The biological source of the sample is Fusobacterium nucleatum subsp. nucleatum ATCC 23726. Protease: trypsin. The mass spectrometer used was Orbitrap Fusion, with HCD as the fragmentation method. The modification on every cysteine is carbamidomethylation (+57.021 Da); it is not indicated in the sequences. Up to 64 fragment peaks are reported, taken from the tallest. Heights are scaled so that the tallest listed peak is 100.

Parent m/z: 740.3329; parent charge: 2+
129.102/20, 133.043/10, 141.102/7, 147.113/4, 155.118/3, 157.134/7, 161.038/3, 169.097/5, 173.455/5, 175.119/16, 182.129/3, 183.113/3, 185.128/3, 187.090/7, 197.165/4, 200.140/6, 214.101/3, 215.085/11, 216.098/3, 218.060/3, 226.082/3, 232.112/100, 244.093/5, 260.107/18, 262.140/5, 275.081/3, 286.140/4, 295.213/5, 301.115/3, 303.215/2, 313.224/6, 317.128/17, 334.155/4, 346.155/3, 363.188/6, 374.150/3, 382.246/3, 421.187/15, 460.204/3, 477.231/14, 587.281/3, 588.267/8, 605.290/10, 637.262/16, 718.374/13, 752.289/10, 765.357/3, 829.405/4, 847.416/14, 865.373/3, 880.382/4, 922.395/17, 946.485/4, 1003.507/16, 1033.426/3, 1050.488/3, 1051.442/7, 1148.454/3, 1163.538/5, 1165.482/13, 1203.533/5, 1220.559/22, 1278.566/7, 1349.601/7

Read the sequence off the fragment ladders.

The precursor appears at m/z 740.3329 with charge 2+; its neutral mass is 1478.651 Da.

The y series goes from the C-terminus, and its starting value is water plus a proton (19.018):
y1 147.113: +128.095 = K
y2 262.140: +115.027 = D
y3 363.188: +101.048 = T
y4 477.231: +114.043 = N
y5 605.290: +128.059 = Q
y6 718.374: +113.084 = L/I
y7 847.416: +129.042 = E
y8 946.485: +99.069 = V
y9 1003.507: +57.022 = G
y10 1163.538: +160.031 = C(+57.02)
y11 1220.559: +57.021 = G
Step from the last y ion to MH+: 259.10 = possibly C(+57.02) + V, or M + Q

The b ladder begins at 1.007 (a proton) and is read from the N-terminus:
b2 260.107: +259.100 = possibly C(+57.02) + V, or M + Q
b3 317.128: +57.021 = G

Putting the steps together: <gap 259.100>GCGVELQNTDK. This is not a full sequence. Mass does not tell L from I, so L stands for either.

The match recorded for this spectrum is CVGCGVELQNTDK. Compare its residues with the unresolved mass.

The gap of 259.100 is C(+57.02)V, calculated 259.099.
The peptide's calculated mass is 1478.649 Da.

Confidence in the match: 99%
Peaks accounted for:
  147.113 y1
  262.140 y2
  363.188 y3
  477.231 y4
  605.290 y5
  718.374 y6
  847.416 y7
  946.485 y8
  1003.507 y9
  1163.538 y10
  1220.559 y11
  260.107 b2
  317.128 b3
  129.102 y1-H2O
  460.204 y4-NH3
  587.281 y5-H2O
  588.267 y5-NH3
  829.405 y7-H2O
  1203.533 y11-NH3
  133.043 a1
  232.112 a2
  216.098 int NT
  218.060 int GC
  275.081 int GCG
  286.140 int GVE
  374.150 int VGCG
Likely also present: KAINEGIDTDMDR [z=2] - y1 175.119, b2 200.140, b3 313.224, y3 421.187, y5 637.262, y6 752.289, y7 865.373, y8 922.395, y9 1051.442, y10 1165.482, y11 1278.566, y12 1349.601